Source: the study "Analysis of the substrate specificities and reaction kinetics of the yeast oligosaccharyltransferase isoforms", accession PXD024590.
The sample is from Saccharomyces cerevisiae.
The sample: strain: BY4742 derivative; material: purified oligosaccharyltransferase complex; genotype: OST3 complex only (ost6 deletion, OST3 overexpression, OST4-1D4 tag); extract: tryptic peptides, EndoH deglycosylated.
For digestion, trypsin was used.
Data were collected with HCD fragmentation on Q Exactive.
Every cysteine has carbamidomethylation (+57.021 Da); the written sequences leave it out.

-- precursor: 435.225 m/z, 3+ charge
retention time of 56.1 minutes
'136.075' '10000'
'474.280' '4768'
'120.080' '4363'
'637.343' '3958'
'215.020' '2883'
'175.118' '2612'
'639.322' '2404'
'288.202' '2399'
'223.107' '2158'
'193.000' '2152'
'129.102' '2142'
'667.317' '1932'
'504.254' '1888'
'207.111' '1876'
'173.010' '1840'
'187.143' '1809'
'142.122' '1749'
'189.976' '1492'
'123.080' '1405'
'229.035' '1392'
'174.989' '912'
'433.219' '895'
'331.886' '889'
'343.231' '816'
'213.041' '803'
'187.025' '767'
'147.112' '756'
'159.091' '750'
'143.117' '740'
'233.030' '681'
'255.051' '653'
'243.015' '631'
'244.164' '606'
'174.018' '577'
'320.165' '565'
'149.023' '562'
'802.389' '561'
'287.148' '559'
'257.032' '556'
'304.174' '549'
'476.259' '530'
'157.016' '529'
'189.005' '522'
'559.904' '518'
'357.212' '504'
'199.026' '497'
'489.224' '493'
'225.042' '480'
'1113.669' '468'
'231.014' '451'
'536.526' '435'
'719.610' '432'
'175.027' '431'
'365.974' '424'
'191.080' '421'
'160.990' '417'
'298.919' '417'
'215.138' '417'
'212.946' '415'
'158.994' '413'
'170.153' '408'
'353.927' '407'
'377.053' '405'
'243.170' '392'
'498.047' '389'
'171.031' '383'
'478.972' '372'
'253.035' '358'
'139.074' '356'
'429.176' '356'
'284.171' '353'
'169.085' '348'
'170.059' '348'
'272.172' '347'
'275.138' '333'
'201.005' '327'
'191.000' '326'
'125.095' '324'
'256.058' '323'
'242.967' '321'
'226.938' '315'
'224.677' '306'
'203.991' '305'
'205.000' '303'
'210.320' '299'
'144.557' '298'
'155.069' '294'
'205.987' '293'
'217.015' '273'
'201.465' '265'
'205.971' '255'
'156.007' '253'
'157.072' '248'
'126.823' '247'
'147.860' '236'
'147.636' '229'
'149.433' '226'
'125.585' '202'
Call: FREAYYWLR
Estimated confidence: 0.99
Molecular formula: C64H86N16O14; Theoretical neutral mass: 1302.6509 Da; Explained intensity: 42%; Backbone bonds with an ion: 7 of 8; Taxon: Saccharomyces cerevisiae; Cleavage: one end was not made by the enzyme; Residues the ladder does not order: F1-R2
Peak annotations: 120.08 -> Imm-F | 136.08 -> Imm-Y | 159.09 -> Imm-W | 175.12 -> y1 | 287.15 -> b2-NH3 | 288.20 -> y2 | 304.17 -> b2 | 433.22 -> b3 | 474.28 -> y3 | 476.26 -> a4 | 504.25 -> b4 | 637.34 -> y4 | 639.32 -> a5 | 667.32 -> b5